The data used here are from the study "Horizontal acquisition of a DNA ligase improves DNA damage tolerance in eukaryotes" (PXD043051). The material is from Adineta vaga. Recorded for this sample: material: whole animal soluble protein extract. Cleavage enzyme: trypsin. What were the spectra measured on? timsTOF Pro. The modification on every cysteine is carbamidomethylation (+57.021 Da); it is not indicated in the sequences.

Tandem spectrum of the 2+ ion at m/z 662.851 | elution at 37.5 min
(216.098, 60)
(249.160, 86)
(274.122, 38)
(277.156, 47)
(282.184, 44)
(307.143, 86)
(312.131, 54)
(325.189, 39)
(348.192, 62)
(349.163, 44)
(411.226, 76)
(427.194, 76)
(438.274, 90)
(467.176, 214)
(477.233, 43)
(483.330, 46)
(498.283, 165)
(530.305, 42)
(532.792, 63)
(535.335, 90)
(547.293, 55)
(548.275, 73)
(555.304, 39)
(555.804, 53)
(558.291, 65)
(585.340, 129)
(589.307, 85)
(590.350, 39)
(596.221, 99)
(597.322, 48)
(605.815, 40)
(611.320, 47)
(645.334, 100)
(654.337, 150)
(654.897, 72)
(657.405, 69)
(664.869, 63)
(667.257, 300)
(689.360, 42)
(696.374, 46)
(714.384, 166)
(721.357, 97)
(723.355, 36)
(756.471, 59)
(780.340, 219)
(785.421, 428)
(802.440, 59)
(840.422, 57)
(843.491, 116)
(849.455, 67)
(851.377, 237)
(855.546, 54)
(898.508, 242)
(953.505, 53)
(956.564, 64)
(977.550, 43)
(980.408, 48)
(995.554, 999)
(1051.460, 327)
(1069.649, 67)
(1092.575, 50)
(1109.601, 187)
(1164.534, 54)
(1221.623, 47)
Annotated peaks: 216.098 b2+, 282.184 internal PIA, 312.131 b3-H2O+, 325.189 internal NPI, 411.226 internal PIAE, 427.194 b4+, 438.274 y3+, 498.283 y8++, 555.304 y9++, 555.804 y9++ M+1, 558.291 internal PIAEF, 585.340 y4+, 597.322 y10-NH3++, 611.320 b6+, 654.337 prec-NH3++, 696.374 y5-H2O+, 714.384 y5+, 721.357 internal PIAEFY, 785.421 y6+, 898.508 y7+, 977.550 y8-H2O+, 995.554 y8+, 1092.575 y9-NH3+, 1109.601 y9+
Top candidate: NTNPIAEFYKK
Posterior probability: 99%
Modifications: none | Theoretical neutral mass: 1323.6823 Da | Intensity explained: 49% | Cleavages seen: 7 of 10 | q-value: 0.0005 | Precursor neutral mass: 1323.687 Da